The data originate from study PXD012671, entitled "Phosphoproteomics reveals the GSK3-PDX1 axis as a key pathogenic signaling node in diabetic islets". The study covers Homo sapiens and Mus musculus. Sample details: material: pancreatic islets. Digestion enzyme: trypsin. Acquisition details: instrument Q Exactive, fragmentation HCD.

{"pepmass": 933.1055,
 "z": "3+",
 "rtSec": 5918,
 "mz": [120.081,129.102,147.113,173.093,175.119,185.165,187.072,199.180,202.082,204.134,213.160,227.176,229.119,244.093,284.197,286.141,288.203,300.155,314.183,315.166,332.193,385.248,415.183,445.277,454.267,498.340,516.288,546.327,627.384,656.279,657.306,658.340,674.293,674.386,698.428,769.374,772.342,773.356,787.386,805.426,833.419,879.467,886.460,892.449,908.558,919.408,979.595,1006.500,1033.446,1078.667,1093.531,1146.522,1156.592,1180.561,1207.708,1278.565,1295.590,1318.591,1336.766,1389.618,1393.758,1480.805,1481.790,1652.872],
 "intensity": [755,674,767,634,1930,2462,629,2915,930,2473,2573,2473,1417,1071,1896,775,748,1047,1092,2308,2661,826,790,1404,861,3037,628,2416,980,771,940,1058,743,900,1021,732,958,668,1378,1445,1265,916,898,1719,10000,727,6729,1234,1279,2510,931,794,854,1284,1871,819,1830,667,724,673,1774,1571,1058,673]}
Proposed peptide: unassigned
Measured neutral mass: 2796.295 Da